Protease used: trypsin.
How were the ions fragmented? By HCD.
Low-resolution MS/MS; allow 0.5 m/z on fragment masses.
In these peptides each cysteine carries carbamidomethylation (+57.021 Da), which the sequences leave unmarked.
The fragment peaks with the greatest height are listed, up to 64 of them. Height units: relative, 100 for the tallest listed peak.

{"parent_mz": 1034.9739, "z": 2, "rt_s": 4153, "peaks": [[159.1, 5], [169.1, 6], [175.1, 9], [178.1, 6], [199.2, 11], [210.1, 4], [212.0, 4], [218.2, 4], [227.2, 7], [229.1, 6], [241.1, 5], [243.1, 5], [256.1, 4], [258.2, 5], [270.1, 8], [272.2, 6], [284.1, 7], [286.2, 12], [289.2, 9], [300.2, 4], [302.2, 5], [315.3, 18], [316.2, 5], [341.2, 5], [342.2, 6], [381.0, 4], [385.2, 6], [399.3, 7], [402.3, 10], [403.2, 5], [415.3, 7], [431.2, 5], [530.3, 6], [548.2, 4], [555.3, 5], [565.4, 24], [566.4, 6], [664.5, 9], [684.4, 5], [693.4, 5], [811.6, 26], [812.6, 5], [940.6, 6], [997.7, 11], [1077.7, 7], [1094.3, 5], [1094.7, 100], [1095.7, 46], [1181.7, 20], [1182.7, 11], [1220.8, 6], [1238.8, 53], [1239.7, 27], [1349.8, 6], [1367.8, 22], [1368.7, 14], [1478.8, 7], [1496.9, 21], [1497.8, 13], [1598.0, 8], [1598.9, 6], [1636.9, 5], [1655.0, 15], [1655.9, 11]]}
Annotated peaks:
mz,ion
175.1,y1 +R
289.2,y2 +N
402.3,y3 +L
565.4,y4 +Y
664.5,y5 +V
811.6,y6 +F
940.6,y7 +E
997.7,y8 +G
1094.7,y9 +P
1181.7,y10 +S
1238.8,y11 +G
1367.8,y12 +E
1496.9,y13 +E
1598.0,y14 +T
1655.0,y15 +G
286.2,b3 +DGL
415.3,b4 +E
272.2,y2-NH3
1077.7,y9-NH3
1220.8,y11-H2O
1349.8,y12-H2O
1478.8,y13-H2O
1636.9,y15-H2O
555.3,b6-H2O
684.4,b7-H2O
258.2,a3
566.4,y4 isotope
812.6,y6 isotope
1095.7,y9 isotope
1182.7,y10 isotope
1239.7,y11 isotope
1368.7,y12 isotope
1497.8,y13 isotope
1598.9,y14 isotope
1655.9,y15 isotope
Matches:
1) DGLEGTEEGSPGEFVYLNR | confident, 99%
Chemical formula: C89H133N23O34
Calculated mass: 2067.9385 Da
Share of listed intensity explained: 76%
Cleavages seen: 16 of 18
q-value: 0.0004
Neutral mass: 2067.933 Da
Residues the ladder does not order: D1-L3